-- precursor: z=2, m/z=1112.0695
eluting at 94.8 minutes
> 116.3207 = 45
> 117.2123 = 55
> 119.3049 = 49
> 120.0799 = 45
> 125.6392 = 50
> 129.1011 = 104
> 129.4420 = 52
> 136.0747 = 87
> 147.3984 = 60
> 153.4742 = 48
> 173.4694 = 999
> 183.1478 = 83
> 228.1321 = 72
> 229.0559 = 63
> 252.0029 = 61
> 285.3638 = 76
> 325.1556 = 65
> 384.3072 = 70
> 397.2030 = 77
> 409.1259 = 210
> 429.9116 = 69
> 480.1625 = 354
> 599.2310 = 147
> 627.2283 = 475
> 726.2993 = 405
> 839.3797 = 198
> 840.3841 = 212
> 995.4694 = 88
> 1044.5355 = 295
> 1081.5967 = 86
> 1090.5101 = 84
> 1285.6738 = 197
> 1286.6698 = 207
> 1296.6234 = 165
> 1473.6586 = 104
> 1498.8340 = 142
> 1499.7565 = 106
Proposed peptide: C[Carbamidomethyl]HQ[Ammonia-loss]AFVLVGAIPSSNNWIVK
ID confidence: 0.40
Other contenders: something else 0.60
Marked peaks: 120.08 -> Imm-F, 129.10 -> y1-H2O, 228.13 -> internal VGA, 409.13 -> b3, 480.16 -> b4, 599.23 -> a5, 627.23 -> b5, 726.30 -> b6, 839.38 -> b7, 840.38 -> b7 isotope, 995.47 -> b9, 1044.54 -> y9, 1285.67 -> y12, 1286.67 -> y12 isotope

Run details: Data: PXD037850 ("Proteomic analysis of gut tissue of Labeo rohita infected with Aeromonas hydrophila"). The sample analysed here came from Labeo rohita. Conditions of this sample: material: intestine tissue; treatment: vehicle (PBS injection); time: 48 hours post infection. Enzyme: trypsin. Run on Orbitrap Fusion, fragmented with HCD.